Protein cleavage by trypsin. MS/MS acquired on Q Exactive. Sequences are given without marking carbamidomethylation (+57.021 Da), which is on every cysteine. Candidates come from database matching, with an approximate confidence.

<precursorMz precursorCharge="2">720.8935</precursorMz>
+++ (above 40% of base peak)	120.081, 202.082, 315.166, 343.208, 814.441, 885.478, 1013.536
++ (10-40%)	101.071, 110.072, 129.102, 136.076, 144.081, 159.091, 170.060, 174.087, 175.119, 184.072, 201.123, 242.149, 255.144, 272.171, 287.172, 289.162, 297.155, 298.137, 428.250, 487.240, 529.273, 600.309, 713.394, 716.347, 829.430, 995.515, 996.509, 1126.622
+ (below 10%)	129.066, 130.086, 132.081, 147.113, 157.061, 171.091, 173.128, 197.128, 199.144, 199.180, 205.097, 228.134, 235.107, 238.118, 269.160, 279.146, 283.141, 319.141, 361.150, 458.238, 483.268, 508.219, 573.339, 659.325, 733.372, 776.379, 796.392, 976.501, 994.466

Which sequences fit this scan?
NSLLQATIAADAPR, very high

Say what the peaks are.
Imm-Q	101.071
int(SL-CO)	173.128
a2	174.087
y1	175.119
b2-H2O	184.072
int(SL)	201.123
b2	202.082
int(LQ)	242.149
y2-NH3	255.144
y2	272.171
a3	287.172
b3-H2O	297.155
b3-NH3	298.137
b3	315.166
y3	343.208
b4	428.250
y4	458.238
y5	529.273
y6	600.309
y7	713.394
y8	814.441
y9	885.478
y10-NH3	996.509
y10	1013.536
y11	1126.622

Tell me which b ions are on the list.
b2, b3 and b4.

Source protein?
biotin synthase (bio-1, Q7RXK2), residues 69 to 82.